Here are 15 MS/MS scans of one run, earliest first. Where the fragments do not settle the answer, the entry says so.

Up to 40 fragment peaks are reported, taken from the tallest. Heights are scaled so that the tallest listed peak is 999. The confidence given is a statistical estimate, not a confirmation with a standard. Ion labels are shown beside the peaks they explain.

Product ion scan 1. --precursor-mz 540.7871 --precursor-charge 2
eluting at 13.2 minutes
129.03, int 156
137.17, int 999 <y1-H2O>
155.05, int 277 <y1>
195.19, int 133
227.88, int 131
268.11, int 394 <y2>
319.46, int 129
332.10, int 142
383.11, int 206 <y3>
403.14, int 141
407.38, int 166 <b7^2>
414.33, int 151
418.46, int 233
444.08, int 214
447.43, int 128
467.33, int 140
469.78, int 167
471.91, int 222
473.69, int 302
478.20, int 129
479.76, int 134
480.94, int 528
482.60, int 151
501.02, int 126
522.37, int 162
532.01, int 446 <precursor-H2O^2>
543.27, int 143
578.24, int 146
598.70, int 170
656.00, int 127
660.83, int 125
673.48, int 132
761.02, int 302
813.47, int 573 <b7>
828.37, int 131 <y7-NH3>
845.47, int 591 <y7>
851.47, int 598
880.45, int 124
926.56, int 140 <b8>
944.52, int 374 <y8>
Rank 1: K(+8)VC(cam)STNDLK(+8), almost certain, 99%
Elemental formula: C31[13C]12H77N9[15N]4O16S | Calculated monoisotopic mass: 1079.5616 Da | Observed mass: 1079.560 Da

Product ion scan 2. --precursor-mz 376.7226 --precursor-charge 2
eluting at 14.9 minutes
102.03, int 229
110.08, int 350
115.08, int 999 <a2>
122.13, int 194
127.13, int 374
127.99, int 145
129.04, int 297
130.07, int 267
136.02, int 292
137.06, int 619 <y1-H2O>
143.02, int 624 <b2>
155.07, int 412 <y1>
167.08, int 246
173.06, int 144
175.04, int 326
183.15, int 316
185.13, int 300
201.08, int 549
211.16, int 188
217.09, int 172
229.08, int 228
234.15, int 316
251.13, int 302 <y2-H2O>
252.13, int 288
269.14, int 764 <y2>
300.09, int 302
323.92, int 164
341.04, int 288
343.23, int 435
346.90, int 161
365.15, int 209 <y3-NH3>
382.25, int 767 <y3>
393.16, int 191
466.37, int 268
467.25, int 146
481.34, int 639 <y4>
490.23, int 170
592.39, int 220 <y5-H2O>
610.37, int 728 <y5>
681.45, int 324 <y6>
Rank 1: AAEVLNK(+8), almost certain, 99%
Elemental formula: C26[13C]6H57N7[15N]2O11 | Calculated monoisotopic mass: 751.4320 Da | Observed mass: 751.431 Da

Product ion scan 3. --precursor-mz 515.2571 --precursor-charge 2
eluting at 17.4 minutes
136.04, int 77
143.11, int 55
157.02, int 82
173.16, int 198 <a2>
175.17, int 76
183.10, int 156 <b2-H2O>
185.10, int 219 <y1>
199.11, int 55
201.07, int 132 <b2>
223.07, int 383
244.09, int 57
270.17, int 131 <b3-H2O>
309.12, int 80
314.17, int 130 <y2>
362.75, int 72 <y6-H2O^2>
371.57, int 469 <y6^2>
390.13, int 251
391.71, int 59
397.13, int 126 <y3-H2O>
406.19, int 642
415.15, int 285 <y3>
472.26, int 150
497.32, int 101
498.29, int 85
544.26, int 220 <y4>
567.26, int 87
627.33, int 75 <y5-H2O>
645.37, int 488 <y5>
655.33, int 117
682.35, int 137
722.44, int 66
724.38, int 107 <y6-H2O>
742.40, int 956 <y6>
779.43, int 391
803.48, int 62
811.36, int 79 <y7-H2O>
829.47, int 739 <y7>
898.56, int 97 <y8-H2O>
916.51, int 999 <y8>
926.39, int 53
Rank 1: ISSPTETER(+10), almost certain, 99%
Elemental formula: C35[13C]6H70N8[15N]4O18 | Calculated monoisotopic mass: 1028.5014 Da | Observed mass: 1028.500 Da

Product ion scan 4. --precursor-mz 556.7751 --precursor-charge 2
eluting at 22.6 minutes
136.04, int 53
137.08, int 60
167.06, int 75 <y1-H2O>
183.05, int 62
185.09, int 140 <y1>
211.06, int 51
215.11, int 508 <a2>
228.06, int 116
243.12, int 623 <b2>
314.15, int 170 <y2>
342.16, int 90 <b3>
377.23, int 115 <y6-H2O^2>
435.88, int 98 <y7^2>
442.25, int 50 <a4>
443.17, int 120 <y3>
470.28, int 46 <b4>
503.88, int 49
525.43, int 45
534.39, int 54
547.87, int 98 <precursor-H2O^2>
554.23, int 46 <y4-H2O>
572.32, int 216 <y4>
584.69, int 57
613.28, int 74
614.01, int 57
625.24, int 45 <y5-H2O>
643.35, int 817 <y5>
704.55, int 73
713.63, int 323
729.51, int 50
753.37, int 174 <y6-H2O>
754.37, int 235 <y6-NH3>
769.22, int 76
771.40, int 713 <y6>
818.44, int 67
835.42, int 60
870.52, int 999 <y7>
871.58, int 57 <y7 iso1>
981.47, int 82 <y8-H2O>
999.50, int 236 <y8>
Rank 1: LEVQAEEER(+10), almost certain, 99%
Elemental formula: C39[13C]6H75N9[15N]4O19 | Calculated monoisotopic mass: 1111.5385 Da | Observed mass: 1111.536 Da

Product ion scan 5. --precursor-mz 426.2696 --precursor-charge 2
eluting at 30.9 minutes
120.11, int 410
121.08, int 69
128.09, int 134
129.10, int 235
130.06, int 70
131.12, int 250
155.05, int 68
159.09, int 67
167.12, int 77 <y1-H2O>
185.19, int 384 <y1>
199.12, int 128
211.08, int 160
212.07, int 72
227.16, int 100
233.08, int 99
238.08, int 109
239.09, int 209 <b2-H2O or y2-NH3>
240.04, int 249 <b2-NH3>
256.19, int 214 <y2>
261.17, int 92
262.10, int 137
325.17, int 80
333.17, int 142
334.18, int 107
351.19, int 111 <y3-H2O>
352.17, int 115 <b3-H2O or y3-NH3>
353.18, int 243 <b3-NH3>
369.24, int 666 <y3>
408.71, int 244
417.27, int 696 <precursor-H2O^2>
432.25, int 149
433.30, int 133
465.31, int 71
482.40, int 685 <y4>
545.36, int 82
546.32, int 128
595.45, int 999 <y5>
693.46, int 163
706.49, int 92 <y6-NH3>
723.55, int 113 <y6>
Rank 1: QQLILAR(+10), almost certain, 99%
Elemental formula: C31[13C]6H68N8[15N]4O10 | Calculated monoisotopic mass: 850.5264 Da | Observed mass: 850.525 Da

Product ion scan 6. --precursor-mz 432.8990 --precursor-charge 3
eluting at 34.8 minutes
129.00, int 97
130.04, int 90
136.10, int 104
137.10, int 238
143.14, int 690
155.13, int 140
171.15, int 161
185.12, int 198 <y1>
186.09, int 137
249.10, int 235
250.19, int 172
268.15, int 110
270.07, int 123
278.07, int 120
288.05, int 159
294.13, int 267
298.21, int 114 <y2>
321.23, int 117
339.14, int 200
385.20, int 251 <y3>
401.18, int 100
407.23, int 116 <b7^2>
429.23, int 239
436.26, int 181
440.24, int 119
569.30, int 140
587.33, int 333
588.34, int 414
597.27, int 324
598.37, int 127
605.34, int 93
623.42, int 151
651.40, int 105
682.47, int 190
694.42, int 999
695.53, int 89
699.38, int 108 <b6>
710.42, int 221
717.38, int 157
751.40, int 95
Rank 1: K(+8)C(cam)PFTGNVSIR(+10), more likely than not, 80%
Observed mass: 1295.675 Da

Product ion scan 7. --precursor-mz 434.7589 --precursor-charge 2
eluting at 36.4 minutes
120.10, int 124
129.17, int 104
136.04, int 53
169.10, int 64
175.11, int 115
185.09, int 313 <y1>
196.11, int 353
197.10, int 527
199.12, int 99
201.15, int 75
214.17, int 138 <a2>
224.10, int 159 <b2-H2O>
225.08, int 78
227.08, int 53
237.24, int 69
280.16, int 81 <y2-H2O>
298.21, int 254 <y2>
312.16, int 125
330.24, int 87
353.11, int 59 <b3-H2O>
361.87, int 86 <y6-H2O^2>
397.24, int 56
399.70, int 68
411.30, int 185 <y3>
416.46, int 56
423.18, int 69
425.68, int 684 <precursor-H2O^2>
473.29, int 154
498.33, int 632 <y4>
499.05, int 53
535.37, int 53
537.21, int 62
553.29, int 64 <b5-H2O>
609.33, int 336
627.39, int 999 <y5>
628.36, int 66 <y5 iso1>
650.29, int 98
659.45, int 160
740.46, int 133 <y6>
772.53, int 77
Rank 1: QLESLIR(+10), almost certain, 99%
Elemental formula: C31[13C]6H67N7[15N]4O12 | Calculated monoisotopic mass: 867.5053 Da | Observed mass: 867.503 Da

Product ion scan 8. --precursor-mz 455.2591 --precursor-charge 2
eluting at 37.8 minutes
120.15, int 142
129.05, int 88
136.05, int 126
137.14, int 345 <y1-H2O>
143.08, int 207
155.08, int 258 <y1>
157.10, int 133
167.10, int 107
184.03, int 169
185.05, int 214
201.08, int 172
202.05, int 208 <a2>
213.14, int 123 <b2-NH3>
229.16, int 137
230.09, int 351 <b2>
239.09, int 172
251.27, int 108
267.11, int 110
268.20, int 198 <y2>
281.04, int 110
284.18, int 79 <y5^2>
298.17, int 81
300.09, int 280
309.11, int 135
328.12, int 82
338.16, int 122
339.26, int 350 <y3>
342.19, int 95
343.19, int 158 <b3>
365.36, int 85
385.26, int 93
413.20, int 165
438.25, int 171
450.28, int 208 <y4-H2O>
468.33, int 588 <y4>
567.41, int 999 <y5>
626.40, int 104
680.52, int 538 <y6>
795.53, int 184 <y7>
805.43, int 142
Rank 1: NDLVEALK(+8), almost certain, 99%
Elemental formula: C33[13C]6H68N8[15N]2O14 | Calculated monoisotopic mass: 908.5058 Da | Observed mass: 908.504 Da

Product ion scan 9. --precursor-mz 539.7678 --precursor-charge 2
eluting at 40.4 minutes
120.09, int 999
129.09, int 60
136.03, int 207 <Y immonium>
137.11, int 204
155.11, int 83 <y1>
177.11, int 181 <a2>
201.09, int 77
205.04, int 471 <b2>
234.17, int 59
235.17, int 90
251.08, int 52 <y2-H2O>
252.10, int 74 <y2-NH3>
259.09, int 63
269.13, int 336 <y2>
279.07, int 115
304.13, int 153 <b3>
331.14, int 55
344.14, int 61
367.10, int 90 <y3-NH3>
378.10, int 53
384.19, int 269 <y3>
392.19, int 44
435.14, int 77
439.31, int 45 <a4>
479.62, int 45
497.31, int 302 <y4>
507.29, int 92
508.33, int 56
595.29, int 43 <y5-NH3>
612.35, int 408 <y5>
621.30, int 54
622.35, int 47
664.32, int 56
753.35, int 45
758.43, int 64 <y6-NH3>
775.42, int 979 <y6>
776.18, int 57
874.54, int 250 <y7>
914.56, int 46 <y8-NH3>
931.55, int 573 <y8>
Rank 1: FGVYDIDNK(+8), almost certain, 99%
Elemental formula: C43[13C]6H71N9[15N]2O16 | Calculated monoisotopic mass: 1077.5222 Da | Observed mass: 1077.521 Da

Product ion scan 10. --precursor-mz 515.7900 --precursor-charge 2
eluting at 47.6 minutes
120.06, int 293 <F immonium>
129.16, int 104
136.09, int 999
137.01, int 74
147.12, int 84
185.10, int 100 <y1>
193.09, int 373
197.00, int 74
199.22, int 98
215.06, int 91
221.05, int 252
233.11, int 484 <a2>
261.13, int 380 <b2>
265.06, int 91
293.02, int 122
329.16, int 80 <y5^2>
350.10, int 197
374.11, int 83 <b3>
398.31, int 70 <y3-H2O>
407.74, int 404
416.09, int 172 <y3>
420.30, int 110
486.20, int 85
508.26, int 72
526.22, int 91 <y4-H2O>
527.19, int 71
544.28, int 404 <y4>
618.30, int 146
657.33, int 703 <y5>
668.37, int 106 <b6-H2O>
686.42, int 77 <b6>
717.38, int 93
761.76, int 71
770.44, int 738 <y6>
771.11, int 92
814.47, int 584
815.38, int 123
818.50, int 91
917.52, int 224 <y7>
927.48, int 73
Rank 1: LFIIQAC(cam)R(+10), highly likely, 95%; alternatively IFIIQAC(cam)R(+10), less likely, 5%
Leucine and isoleucine cannot be told apart here.
Elemental formula: C40[13C]6H77N9[15N]4O11S | Calculated monoisotopic mass: 1029.5669 Da | Observed mass: 1029.565 Da

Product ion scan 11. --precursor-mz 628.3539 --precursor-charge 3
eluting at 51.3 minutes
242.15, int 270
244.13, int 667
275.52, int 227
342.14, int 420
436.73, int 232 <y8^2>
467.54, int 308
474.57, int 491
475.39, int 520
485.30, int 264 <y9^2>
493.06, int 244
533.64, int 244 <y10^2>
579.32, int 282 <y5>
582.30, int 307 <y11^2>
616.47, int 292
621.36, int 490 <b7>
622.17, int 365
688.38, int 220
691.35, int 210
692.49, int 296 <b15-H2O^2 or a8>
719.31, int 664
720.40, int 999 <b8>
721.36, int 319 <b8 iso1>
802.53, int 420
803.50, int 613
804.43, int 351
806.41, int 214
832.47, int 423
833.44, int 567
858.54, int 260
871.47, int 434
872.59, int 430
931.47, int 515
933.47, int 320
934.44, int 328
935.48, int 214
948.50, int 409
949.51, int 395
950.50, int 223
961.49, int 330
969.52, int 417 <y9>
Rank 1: PAGPVQAVPPPPPVPTEPK(+8), highly likely, 90%
Elemental formula: C82[13C]6H139N19[15N]2O24 | Calculated monoisotopic mass: 1882.0444 Da | Observed mass: 1882.040 Da

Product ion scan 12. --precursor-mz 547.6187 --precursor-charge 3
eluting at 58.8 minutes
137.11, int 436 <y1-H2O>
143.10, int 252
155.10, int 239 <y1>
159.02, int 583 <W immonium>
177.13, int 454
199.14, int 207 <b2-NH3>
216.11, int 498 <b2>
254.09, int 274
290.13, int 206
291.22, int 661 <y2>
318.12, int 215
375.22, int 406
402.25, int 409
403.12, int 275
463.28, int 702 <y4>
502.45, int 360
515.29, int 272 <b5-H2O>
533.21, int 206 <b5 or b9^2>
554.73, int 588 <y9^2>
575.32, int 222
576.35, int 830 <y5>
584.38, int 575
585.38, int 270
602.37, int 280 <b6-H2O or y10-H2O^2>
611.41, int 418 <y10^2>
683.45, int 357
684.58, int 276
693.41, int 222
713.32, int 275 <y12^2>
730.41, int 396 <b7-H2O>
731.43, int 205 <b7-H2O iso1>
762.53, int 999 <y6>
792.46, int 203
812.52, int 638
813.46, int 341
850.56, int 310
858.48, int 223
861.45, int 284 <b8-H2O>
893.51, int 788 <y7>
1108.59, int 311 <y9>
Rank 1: QSGFLSQMWIGDK(+8)K(+8), almost certain, 99%
Elemental formula: C61[13C]12H113N15[15N]4O21S | Calculated monoisotopic mass: 1639.8363 Da | Observed mass: 1639.834 Da

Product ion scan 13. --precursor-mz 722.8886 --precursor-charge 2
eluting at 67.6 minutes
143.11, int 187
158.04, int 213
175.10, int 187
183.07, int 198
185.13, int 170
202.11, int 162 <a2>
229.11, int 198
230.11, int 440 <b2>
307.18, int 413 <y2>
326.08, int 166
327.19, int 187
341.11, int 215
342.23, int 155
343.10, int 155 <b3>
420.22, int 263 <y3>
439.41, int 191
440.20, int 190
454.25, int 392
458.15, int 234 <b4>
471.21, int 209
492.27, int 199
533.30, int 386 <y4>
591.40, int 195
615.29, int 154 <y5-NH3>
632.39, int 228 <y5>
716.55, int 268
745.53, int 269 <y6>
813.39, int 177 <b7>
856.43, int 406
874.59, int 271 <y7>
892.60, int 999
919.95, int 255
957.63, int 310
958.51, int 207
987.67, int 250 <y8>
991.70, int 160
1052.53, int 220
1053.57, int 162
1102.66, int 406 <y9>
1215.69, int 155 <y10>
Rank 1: (cam)-GDLDLELVLLC(cam)K, more likely than not, 65%; alternatively GD(cam)LDLELVLLC(cam)K, less likely, 5%
Same sequence; the site is what is uncertain.
Observed mass: 1443.763 Da

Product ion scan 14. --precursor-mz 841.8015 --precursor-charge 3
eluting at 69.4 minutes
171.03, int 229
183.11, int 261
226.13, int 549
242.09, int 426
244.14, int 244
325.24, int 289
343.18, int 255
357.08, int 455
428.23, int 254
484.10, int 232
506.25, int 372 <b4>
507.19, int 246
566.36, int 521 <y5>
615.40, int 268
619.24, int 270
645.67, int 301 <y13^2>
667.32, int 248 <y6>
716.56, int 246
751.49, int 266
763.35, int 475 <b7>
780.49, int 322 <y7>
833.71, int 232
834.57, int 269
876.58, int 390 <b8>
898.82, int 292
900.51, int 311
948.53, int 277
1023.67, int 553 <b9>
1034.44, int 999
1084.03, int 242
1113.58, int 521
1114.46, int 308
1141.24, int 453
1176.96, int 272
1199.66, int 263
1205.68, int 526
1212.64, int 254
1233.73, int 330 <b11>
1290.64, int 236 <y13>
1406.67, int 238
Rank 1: ER(+10)PISLGIFPLPAGDGLLTPDAQK(+8), highly likely, 90%
Elemental formula: C102[13C]12H185N23[15N]6O34 | Calculated monoisotopic mass: 2522.3863 Da | Observed mass: 2522.383 Da

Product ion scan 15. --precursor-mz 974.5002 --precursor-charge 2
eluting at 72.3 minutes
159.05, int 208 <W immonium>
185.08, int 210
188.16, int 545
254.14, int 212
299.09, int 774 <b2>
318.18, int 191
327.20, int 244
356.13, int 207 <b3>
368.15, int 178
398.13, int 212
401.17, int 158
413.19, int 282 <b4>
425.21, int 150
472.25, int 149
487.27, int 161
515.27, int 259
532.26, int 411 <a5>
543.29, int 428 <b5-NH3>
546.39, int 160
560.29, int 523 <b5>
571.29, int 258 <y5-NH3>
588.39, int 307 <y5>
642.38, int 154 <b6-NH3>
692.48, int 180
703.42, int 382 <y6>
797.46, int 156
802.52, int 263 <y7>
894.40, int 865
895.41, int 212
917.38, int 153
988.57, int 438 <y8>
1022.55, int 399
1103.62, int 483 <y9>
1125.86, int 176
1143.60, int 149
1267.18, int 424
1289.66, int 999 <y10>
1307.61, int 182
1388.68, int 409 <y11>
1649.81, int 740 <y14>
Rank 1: (cam)-LQGGFVWDWVDQSLIK, about even, 50%
Observed mass: 1946.986 Da

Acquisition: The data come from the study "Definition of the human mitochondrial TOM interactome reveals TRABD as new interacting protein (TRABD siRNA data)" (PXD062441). Species sampled: Homo sapiens. The study maps the human mitochondrial TOM complex interactome and identifies TRABD as a new interactor. In this dataset, HEK293 cells were treated with TRABD siRNA or non-targeting siRNA, SILAC labelled, and lysates were mixed to measure the effect of TRABD knockdown on the cellular proteome, in four biological replicates with a label switch. The sample: strain: HEK293 Flp-In T-REx; material: whole cell lysate; medium: SILAC DMEM high glucose with 10% dialyzed FBS; time: 72 h after siRNA transfection; silac mix: TRABD siRNA versus non-targeting siRNA. Cleavage enzyme: trypsin. Acquired on Orbitrap Ascend with HCD. MS2 resolution: low (0.5 m/z tolerance).